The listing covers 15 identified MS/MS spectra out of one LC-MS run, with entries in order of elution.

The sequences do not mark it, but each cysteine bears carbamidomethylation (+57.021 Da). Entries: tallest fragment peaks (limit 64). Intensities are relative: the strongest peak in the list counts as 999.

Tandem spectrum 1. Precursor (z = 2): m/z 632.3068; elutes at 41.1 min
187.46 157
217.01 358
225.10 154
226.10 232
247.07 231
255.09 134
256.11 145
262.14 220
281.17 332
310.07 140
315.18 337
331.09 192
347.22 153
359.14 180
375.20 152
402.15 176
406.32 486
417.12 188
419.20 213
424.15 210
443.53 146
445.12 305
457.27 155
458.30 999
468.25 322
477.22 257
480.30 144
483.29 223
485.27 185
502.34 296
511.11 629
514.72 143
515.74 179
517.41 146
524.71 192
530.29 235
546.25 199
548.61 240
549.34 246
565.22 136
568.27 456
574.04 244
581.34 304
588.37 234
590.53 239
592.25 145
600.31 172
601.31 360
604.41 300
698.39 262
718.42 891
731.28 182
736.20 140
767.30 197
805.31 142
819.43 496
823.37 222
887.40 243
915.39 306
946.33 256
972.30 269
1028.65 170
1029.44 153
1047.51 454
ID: SENNTVAAAGMAK 0.99
Precursor neutral mass: 1262.599 Da
Residues the ladder does not order: S1-E2, V6-A8, M11-K13
Identified fragments:
| m/z | ion |
|---|---|
| 217.01 | b2 |
| 331.09 | b3 |
| 406.32 | y4 |
| 417.12 | a4 |
| 445.12 | b4 |
| 477.22 | y5 |
| 546.25 | b5 |
| 698.39 | b7-H2O |
| 718.42 | y8 |
| 819.43 | y9 |
| 887.40 | a10 |
| 915.39 | b10 |
| 1047.51 | y11 |

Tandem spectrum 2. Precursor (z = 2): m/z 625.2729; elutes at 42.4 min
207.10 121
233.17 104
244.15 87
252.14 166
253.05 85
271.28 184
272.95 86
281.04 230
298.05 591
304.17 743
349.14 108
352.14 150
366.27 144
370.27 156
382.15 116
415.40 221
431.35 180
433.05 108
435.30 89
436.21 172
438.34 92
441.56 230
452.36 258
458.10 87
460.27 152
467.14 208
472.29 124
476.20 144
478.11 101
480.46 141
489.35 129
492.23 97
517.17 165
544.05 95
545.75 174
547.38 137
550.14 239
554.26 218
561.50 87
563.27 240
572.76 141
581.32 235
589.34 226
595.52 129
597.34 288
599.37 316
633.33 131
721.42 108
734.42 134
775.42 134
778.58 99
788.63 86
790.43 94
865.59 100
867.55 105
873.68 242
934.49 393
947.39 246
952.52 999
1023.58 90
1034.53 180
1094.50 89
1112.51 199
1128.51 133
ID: HCSMTSLEER 0.99
Precursor neutral mass: 1248.531 Da
Residues the ladder does not order: S6-E8, E9-R10
Identified fragments:
| m/z | ion |
|---|---|
| 298.05 | b2 |
| 304.17 | y2 |
| 599.37 | b5-H2O |
| 633.33 | y5 |
| 734.42 | y6 |
| 865.59 | y7 |
| 952.52 | y8 |
| 1094.50 | y9-H2O |
| 1112.51 | y9 |

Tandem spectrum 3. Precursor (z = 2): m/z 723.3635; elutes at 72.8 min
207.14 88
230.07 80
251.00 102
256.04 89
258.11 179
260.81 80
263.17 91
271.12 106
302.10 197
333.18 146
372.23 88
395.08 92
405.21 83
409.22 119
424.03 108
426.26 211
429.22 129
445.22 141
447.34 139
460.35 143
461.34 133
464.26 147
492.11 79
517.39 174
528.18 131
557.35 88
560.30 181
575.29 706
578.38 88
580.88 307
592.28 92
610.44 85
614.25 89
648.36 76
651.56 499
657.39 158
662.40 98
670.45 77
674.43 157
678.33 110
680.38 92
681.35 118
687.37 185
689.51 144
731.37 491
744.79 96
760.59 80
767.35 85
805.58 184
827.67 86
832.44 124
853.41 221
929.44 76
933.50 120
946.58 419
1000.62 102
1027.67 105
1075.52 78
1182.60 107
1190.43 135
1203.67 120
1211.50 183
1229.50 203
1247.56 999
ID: VVGDENTGVELDAK 0.99
Precursor neutral mass: 1444.712 Da
Residues the ladder does not order: E10-L11, D12-K14
Identified fragments:
| m/z | ion |
|---|---|
| 256.04 | b3 |
| 333.18 | y3 |
| 429.22 | y4-NH3 |
| 575.29 | y5 |
| 614.25 | b6 |
| 674.43 | y6 |
| 687.37 | a7 |
| 731.37 | y7 |
| 832.44 | y8 |
| 853.41 | b9-H2O |
| 929.44 | y9-NH3 |
| 946.58 | y9 |
| 1075.52 | y10 |
| 1190.43 | y11 |
| 1211.50 | b12-NH3 |
| 1247.56 | y12 |

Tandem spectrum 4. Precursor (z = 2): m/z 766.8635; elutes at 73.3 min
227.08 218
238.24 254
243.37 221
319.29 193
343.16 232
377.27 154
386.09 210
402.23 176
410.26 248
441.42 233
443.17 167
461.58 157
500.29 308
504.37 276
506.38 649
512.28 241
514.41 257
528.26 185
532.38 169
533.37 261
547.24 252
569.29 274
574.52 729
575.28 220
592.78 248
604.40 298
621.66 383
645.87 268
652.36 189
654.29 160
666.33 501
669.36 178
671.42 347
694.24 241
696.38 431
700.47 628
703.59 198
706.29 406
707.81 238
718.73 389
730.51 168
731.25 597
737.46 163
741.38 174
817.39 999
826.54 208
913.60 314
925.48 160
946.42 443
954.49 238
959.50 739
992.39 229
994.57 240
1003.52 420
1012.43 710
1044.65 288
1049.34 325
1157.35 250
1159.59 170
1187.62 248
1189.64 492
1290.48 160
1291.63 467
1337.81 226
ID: LETDAGESRPETDI 0.99
Precursor neutral mass: 1531.712 Da
Residues the ladder does not order: L1-E2, D4-A5, P10-I14
Identified fragments:
| m/z | ion |
|---|---|
| 243.37 | b2 |
| 441.42 | b4-H2O |
| 512.28 | b5-H2O |
| 569.29 | b6-H2O |
| 574.52 | y5 |
| 645.87 | y12 2+ |
| 730.51 | y6 |
| 817.39 | y7 |
| 946.42 | y8 |
| 959.50 | b9 |
| 1003.52 | y9 |
| 1189.64 | y11 |
| 1290.48 | y12 |

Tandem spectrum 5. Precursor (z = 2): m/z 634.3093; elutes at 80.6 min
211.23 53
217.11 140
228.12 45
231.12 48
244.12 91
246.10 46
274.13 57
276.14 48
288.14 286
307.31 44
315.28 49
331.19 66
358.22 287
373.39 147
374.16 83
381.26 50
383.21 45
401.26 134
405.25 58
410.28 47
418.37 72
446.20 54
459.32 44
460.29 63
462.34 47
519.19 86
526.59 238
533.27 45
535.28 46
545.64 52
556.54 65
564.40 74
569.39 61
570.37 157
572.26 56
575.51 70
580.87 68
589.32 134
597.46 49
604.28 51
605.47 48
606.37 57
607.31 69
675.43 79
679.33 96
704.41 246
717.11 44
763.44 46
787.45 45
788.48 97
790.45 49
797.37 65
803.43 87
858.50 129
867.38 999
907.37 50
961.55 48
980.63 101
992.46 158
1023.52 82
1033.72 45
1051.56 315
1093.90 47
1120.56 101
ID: SEAIYEDDVVK 0.99
Precursor neutral mass: 1266.604 Da
Residues the ladder does not order: S1-E2, E6-D7, D8-V9, V10-K11
Identified fragments:
| m/z | ion |
|---|---|
| 217.11 | b2 |
| 228.12 | y2-H2O |
| 246.10 | y2 |
| 288.14 | b3 |
| 373.39 | a4 |
| 383.21 | b4-H2O |
| 401.26 | b4 |
| 460.29 | y4 |
| 526.59 | y9 2+ |
| 564.40 | b5 |
| 675.43 | b6-H2O |
| 704.41 | y6 |
| 790.45 | b7-H2O |
| 867.38 | y7 |
| 980.63 | y8 |
| 1051.56 | y9 |

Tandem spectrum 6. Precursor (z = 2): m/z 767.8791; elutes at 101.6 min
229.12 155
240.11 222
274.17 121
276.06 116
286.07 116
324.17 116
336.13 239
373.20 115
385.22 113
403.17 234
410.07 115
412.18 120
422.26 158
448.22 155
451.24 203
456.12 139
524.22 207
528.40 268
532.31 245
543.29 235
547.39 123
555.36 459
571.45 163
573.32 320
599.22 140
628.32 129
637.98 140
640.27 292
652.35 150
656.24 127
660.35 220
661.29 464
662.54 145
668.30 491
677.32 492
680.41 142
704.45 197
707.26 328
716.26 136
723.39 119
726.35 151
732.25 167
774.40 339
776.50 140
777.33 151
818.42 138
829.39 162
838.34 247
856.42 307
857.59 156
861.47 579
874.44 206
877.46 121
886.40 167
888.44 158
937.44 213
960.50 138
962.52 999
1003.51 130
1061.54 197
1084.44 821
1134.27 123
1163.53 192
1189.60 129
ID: ESEQVTSIEELDR 0.90
Source protein: Hypothetical_protein_conserved (LDHU3_35.6530, A0A6J8FS99)
Precursor neutral mass: 1533.744 Da
Residues the ladder does not order: E1-E3, L11-R13
Identified fragments:
| m/z | ion |
|---|---|
| 385.22 | y3-H2O |
| 403.17 | y3 |
| 456.12 | b4-H2O |
| 532.31 | y4 |
| 555.36 | b5-H2O |
| 573.32 | b5 |
| 656.24 | b6-H2O |
| 661.29 | y5 |
| 774.40 | y6 |
| 856.42 | b8-H2O |
| 857.59 | b8-H2O isotope |
| 861.47 | y7 |
| 874.44 | b8 |
| 962.52 | y8 |
| 1003.51 | b9 |
| 1061.54 | y9 |
| 1189.60 | y10 |

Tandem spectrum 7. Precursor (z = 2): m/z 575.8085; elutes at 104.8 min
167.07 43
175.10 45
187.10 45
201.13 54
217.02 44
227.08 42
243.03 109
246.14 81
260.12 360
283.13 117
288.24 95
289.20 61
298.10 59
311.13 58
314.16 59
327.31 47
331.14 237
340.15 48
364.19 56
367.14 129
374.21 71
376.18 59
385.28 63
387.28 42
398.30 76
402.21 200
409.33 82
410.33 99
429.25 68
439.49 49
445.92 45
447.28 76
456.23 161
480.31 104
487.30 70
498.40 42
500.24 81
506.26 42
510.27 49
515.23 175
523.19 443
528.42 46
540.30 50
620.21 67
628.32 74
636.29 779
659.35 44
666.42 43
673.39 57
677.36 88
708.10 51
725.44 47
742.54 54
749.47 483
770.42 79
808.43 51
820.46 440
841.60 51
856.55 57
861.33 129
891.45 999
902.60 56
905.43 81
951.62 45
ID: MQAAILNYAR 0.99
Precursor neutral mass: 1149.602 Da
Residues the ladder does not order: none
Identified fragments:
| m/z | ion |
|---|---|
| 175.10 | y1 |
| 243.03 | b2-NH3 |
| 246.14 | y2 |
| 260.12 | b2 |
| 314.16 | b3-NH3 |
| 331.14 | b3 |
| 374.21 | a4 |
| 385.28 | b4-NH3 |
| 402.21 | b4 |
| 409.33 | y3 |
| 487.30 | a5 |
| 506.26 | y4-NH3 |
| 510.27 | y9 2+ |
| 515.23 | b5 |
| 523.19 | y4 |
| 628.32 | b6 |
| 636.29 | y5 |
| 725.44 | b7-NH3 |
| 749.47 | y6 |
| 820.46 | y7 |
| 891.45 | y8 |
| 905.43 | b8 |

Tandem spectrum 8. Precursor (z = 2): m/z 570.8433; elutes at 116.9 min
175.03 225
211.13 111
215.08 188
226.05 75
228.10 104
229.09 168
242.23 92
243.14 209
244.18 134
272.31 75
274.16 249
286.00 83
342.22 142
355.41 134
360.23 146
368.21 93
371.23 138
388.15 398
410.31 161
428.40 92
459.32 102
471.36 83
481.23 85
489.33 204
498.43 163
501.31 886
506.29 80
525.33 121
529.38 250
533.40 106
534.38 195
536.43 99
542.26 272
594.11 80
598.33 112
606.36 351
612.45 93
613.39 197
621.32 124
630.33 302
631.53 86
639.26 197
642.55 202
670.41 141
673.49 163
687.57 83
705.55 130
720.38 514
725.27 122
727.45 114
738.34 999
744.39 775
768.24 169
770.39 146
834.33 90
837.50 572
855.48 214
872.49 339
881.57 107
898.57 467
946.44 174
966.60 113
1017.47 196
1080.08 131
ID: IEAGQLQLLR 0.90
Precursor neutral mass: 1139.672 Da
Residues the ladder does not order: I1-E2, A3-G4, Q7-L9
Identified fragments:
| m/z | ion |
|---|---|
| 175.03 | y1 |
| 215.08 | a2 |
| 226.05 | b2-NH3 |
| 243.14 | b2 |
| 371.23 | b4 |
| 481.23 | b5-H2O |
| 529.38 | y4 |
| 612.45 | b6 |
| 642.55 | y5 |
| 770.39 | y6 |
| 881.57 | y8-NH3 |
| 898.57 | y8 |
| 966.60 | b9 |

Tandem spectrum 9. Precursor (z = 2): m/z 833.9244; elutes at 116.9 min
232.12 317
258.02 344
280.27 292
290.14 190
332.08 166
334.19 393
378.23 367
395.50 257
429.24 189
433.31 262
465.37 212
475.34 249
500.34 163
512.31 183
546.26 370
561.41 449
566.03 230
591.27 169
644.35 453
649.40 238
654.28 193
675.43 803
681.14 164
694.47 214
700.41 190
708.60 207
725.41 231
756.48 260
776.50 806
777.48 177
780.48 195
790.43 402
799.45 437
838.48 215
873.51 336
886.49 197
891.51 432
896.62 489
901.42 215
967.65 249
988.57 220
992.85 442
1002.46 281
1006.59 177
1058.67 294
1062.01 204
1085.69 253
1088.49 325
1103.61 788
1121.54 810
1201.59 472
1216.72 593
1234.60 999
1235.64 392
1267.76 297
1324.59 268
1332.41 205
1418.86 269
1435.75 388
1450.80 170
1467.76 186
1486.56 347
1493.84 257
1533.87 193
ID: SFVVIDTETNETVGR 0.99
Precursor neutral mass: 1665.834 Da
Residues the ladder does not order: F2-V3, T7-E8, N10-V13, G14-R15
Identified fragments:
| m/z | ion |
|---|---|
| 232.12 | y2 |
| 334.19 | b3 |
| 433.31 | b4 |
| 546.26 | b5 |
| 561.41 | y5 or y10 2+ |
| 675.43 | y6 |
| 776.50 | y7 |
| 777.48 | y7 isotope |
| 790.43 | y14 2+ |
| 873.51 | b8-H2O |
| 891.51 | b8 |
| 988.57 | y9-H2O |
| 1006.59 | y9 |
| 1121.54 | y10 |
| 1234.60 | y11 |
| 1435.75 | b13 |

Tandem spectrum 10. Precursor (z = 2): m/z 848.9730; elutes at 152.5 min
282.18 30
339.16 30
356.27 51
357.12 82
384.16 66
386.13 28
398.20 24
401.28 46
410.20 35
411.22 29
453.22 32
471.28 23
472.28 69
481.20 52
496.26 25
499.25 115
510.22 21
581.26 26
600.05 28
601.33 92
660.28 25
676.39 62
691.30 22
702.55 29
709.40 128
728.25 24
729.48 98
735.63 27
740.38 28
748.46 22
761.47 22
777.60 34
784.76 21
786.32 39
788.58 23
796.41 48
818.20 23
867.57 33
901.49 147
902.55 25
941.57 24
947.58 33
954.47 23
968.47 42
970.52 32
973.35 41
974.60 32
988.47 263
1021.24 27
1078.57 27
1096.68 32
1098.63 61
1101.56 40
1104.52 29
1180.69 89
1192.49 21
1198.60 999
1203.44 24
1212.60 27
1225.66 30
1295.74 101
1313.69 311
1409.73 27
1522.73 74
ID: AAAGLDPLSATQEALIR 0.99
Source protein: Hypothetical_protein_conserved (CGC20_31360, A0A3S7WW97)
Precursor neutral mass: 1695.931 Da
Residues the ladder does not order: A1-L5
Identified fragments:
| m/z | ion |
|---|---|
| 356.27 | a5 |
| 384.16 | b5 |
| 401.28 | y3 |
| 471.28 | a6 |
| 472.28 | y4 |
| 481.20 | b6-H2O |
| 499.25 | b6 |
| 601.33 | y5 |
| 691.30 | b8-H2O |
| 709.40 | b8 |
| 729.48 | y6 |
| 796.41 | b9 |
| 867.57 | b10 |
| 901.49 | y8 |
| 902.55 | y8 isotope |
| 968.47 | b11 |
| 970.52 | y9-H2O |
| 988.47 | y9 |
| 1078.57 | b12-H2O |
| 1096.68 | b12 |
| 1101.56 | y10 |
| 1180.69 | y11-H2O |
| 1198.60 | y11 |
| 1225.66 | b13 |
| 1295.74 | y12-H2O |
| 1313.69 | y12 |
| 1522.73 | b16 |

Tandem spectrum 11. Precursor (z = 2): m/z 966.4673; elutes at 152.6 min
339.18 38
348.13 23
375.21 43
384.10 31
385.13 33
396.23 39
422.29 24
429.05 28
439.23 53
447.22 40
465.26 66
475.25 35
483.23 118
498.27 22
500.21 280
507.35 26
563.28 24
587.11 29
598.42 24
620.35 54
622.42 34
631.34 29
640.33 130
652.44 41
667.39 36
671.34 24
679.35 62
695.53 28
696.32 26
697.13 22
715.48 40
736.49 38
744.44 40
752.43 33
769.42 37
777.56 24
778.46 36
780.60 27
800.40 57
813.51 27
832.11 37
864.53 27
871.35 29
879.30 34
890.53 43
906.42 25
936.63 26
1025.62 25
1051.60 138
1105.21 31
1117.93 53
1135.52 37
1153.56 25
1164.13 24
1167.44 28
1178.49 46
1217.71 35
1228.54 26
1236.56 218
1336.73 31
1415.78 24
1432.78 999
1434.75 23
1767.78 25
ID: DNGNVPVGQDAETMLLMK 0.90
Source protein: Hypothetical_protein_conserved (CGC20_1130, A0A3S7WPX1)
Precursor neutral mass: 1930.920 Da
Residues the ladder does not order: D1-V5, P6-V7, G8-Q9, A11-E12, T13-K18
Identified fragments:
| m/z | ion |
|---|---|
| 384.10 | b4-NH3 |
| 483.23 | b5-NH3 |
| 500.21 | b5 |
| 679.35 | b7-NH3 |
| 736.49 | y6 |
| 864.53 | b9-NH3 |
| 936.63 | y8 |
| 1051.60 | y9 |
| 1178.49 | b12-H2O |
| 1236.56 | y11 |
| 1415.78 | y13-NH3 |
| 1432.78 | y13 |
| 1767.78 | b17-H2O |

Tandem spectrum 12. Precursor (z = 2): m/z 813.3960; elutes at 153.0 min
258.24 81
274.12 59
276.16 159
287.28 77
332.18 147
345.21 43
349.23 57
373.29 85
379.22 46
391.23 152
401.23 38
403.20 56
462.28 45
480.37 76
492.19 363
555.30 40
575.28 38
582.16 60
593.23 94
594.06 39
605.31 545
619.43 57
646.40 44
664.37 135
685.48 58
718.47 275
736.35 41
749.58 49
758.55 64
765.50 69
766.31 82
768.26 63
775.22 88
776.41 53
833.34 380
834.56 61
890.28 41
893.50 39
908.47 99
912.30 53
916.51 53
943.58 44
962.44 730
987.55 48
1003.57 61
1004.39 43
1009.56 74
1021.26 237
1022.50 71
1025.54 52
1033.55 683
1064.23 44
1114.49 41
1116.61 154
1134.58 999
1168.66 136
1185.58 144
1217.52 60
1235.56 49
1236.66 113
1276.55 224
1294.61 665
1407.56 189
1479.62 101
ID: FAICTAEDILTDEK 0.99
Precursor neutral mass: 1624.777 Da
Residues the ladder does not order: F1-A2, L10-T11
Identified fragments:
| m/z | ion |
|---|---|
| 276.16 | y2 |
| 332.18 | b3 |
| 391.23 | y3 |
| 492.19 | y4 or b4 |
| 575.28 | b5-H2O |
| 593.23 | b5 |
| 594.06 | b5 isotope |
| 605.31 | y5 |
| 646.40 | b6-H2O |
| 664.37 | b6 |
| 718.47 | y6 |
| 775.22 | b7-H2O |
| 776.41 | b7-H2O isotope |
| 833.34 | y7 |
| 890.28 | b8-H2O |
| 908.47 | b8 |
| 962.44 | y8 |
| 1003.57 | b9-H2O |
| 1004.39 | b9-H2O isotope |
| 1033.55 | y9 |
| 1116.61 | b10-H2O or y10-H2O |
| 1134.58 | y10 |
| 1217.52 | b11-H2O |
| 1235.56 | b11 |
| 1276.55 | y11-H2O |
| 1294.61 | y11 |
| 1407.56 | y12 |
| 1479.62 | b13 |

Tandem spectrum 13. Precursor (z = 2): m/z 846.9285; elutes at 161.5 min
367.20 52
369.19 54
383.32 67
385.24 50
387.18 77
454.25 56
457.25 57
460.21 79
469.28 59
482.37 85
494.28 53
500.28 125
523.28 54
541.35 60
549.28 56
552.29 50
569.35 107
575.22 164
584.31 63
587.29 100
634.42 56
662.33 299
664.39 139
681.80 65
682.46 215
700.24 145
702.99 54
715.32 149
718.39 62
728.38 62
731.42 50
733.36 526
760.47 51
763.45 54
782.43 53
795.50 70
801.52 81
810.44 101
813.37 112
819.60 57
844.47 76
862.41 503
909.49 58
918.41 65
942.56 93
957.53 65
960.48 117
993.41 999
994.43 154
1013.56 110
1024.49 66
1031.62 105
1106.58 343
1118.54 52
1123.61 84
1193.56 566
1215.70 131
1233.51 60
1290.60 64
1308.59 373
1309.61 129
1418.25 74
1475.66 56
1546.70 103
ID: IGTLDSLMEASDELAK 0.99
Precursor neutral mass: 1691.842 Da
Residues the ladder does not order: I1-L4, E13-L14
Identified fragments:
| m/z | ion |
|---|---|
| 367.20 | b4-H2O |
| 385.24 | b4 |
| 460.21 | y4 |
| 482.37 | b5-H2O |
| 500.28 | b5 |
| 569.35 | b6-H2O |
| 575.22 | y5 |
| 587.29 | b6 |
| 662.33 | y6 |
| 682.46 | b7-H2O |
| 700.24 | b7 |
| 715.32 | y7-H2O |
| 733.36 | y7 |
| 813.37 | b8-H2O |
| 844.47 | y8-H2O |
| 862.41 | y8 |
| 942.56 | b9-H2O |
| 960.48 | b9 |
| 993.41 | y9 |
| 994.43 | y9 isotope |
| 1013.56 | b10-H2O |
| 1031.62 | b10 |
| 1106.58 | y10 |
| 1118.54 | b11 |
| 1193.56 | y11 |
| 1233.51 | b12 |
| 1290.60 | y12-H2O |
| 1308.59 | y12 |
| 1309.61 | y12 isotope |
| 1475.66 | b14 |
| 1546.70 | b15 |

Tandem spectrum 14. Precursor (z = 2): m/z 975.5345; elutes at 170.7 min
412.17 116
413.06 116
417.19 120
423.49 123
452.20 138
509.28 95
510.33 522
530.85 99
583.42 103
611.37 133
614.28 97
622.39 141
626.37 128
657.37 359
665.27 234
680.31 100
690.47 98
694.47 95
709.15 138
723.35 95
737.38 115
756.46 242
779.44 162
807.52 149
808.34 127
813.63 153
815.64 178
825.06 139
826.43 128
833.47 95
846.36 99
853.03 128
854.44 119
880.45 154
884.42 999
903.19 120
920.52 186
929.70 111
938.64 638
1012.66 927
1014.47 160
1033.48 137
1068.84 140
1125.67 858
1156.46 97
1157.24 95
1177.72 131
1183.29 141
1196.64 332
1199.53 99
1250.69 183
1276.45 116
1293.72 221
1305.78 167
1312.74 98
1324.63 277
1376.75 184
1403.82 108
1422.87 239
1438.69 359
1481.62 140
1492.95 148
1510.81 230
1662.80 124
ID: LVDLANGAAIQGAVFSTFR 0.99
Precursor neutral mass: 1949.054 Da
Residues the ladder does not order: L1-A5, G7-A8, G12-A13, S16-R19
Identified fragments:
| m/z | ion |
|---|---|
| 510.33 | y4 |
| 626.37 | b6 |
| 657.37 | y5 |
| 737.38 | b8-NH3 |
| 756.46 | y6 |
| 807.52 | b9-H2O |
| 884.42 | y8 |
| 920.52 | b10-H2O |
| 938.64 | b10 |
| 1012.66 | y9 |
| 1125.67 | y10 |
| 1177.72 | b13-NH3 |
| 1196.64 | y11 |
| 1250.69 | y12-NH3 |
| 1293.72 | b14 |
| 1324.63 | y13 |
| 1422.87 | b15-H2O |
| 1438.69 | y14 |
| 1510.81 | b16-NH3 |

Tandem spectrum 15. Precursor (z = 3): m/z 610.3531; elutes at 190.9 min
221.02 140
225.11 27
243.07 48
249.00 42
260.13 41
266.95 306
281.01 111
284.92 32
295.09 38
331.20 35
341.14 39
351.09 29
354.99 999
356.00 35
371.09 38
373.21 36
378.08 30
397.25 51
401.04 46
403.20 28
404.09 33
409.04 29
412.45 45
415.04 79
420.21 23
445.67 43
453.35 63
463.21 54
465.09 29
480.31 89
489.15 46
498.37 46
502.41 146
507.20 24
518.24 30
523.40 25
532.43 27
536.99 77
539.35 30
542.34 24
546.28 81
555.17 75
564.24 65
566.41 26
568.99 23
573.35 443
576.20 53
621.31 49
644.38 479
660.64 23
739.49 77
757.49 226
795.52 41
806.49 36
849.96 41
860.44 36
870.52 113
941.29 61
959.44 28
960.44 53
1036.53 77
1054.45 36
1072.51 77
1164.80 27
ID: EIGDGTTSVVILAAELLK 0.99
Source protein: T-complex protein 1 subunit alpha (CGC20_35015, A0A3Q8IJL9)
Precursor neutral mass: 1828.037 Da
Residues the ladder does not order: E1-V9, L17-K18
Identified fragments:
| m/z | ion |
|---|---|
| 225.11 | b2-H2O |
| 260.13 | y2 |
| 373.21 | y3 |
| 397.25 | b4-H2O |
| 480.31 | b10 2+ |
| 502.41 | y4 |
| 573.35 | y5 |
| 644.38 | y6 |
| 739.49 | y7-H2O |
| 757.49 | y7 |
| 860.44 | b9 |
| 870.52 | y8 |
| 959.44 | b10 |
| 1072.51 | b11 |

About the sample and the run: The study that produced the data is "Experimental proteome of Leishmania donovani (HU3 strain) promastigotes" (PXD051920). Species sampled: Leishmania donovani. Sample details: strain: HU3; material: promastigote cells; time: mid-logarithmic growth phase; medium: RPMI with 10% fetal bovine serum and hemin. Peptides were produced with trypsin as the protease. The mass spectrometer used for acquisition was LTQ Orbitrap Velos. Expect fragment mass errors of up to 0.5 m/z.